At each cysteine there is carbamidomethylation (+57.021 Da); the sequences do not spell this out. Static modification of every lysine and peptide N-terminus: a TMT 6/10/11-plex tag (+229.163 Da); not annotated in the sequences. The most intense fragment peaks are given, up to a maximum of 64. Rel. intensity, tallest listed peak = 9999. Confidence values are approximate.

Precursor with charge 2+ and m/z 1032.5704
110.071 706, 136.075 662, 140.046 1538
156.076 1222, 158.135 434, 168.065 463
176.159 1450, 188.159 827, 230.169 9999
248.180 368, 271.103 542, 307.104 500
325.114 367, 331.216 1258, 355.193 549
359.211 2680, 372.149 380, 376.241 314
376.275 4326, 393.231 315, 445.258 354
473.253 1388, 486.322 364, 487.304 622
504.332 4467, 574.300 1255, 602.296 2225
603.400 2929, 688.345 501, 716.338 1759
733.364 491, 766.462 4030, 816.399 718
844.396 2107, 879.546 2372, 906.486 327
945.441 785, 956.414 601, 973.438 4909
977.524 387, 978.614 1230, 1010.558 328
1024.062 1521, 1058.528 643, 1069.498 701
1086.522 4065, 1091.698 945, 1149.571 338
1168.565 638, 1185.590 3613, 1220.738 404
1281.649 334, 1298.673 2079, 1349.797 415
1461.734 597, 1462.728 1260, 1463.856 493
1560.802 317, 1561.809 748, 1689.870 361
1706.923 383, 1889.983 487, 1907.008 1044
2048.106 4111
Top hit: ENENQELVIYVQK
Estimated confidence: 0.99
Formula: C86[13C]8H152N20[15N]2O29 | Precursor error: -2.0 ppm | Explained intensity: 77% | Cleavages seen: 12 of 12 | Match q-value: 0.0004 | Residues the ladder does not order: none
Peak annotations: 230.17 -> cleaved tag | 973.44 -> b6 | 504.33 -> y2 | 376.28 -> y1 | 1086.52 -> b7 | 766.46 -> y4 | 1185.59 -> b8 | 603.40 -> y3 | 359.21 -> b1 | 879.55 -> y5 | 602.30 -> b3 | 844.40 -> b5 | 1298.67 -> b9 | 716.34 -> b4 | 1024.06 -> precursor-17^2 | 473.25 -> b2 | 331.22 -> a1 | 574.30 -> a3 | 978.61 -> y6 | 1091.70 -> y7 | 945.44 -> a6 | 816.40 -> a5 | 1069.50 -> b7-17 | 136.08 -> imm(Y) | 1058.53 -> a7 | 1168.57 -> b8-17 | 487.30 -> y2-17 | 956.41 -> b6-17 | 1461.73 -> b10 | 688.35 -> a4 | 1220.74 -> y8 | 372.15 -> int(ENQ) | 486.32 -> y2-18 | 445.26 -> a2 | 1281.65 -> b9-17 | 1560.80 -> b11

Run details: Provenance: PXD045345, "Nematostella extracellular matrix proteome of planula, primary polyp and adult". The sample under study is from Nematostella vectensis. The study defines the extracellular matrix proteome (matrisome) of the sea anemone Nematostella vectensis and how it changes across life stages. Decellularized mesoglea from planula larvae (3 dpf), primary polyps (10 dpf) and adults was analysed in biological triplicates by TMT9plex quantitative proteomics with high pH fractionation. Sample details: material: decellularized mesoglea (extracellular matrix). Protein digestion was performed with trypsin. MS used: Q Exactive.